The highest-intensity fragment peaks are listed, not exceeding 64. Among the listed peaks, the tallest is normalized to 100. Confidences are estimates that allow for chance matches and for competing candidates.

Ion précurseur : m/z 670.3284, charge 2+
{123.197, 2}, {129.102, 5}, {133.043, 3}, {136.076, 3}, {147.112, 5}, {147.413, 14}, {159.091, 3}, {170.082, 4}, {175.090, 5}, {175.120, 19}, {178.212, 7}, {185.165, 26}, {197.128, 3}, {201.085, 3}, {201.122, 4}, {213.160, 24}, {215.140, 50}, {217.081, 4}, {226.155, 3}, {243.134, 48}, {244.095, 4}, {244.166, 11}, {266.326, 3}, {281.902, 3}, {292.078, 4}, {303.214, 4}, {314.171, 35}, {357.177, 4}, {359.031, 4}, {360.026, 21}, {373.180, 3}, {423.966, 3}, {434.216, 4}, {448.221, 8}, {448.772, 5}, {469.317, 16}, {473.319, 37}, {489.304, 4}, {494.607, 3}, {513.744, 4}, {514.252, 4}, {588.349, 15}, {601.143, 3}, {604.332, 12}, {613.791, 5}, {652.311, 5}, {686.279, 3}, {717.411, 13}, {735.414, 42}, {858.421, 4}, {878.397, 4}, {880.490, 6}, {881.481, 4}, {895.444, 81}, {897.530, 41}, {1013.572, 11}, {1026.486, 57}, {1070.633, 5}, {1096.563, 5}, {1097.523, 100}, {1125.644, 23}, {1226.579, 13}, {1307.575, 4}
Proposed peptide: LEAMC[+57.0215]FDGIKR (0.99)
Mass error: -0.1 ppm; Share of listed intensity explained: 60%; Bond coverage: 9 of 10; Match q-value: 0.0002; Source protein: Eukaryotic translation initiation factor 4C (LOC118267011, A0A2H1WP48); Organism: Spodoptera frugiperda; Observed mass: 1338.642 Da
Matched peaks: 175.120: y1, 303.214: y2, 473.319: y4, 588.349: y5, 735.414: y6, 895.444: y7, 448.221: y7²⁺, 1026.486: y8, 513.744: y8²⁺, 1097.523: y9, 613.791: y10²⁺, 243.134: b2, 314.171: b3, 717.411: y6-H2O, 215.140: a2, 292.078: int. MC[+57.0215], 133.043: imm. C(cam)

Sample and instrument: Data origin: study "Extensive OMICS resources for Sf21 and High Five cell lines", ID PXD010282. Species in the dataset: Spodoptera frugiperda and Trichoplusia ni. Sample conditions: strain: High Five; material: cells; extract: tryptic peptides, high pH reversed-phase prefractionated; method: MaxQuant Andromeda peak list, HCD FTMS. The digestion used trypsin. Fragment peaks have been charge-reduced to 1+ wherever their charge could be determined.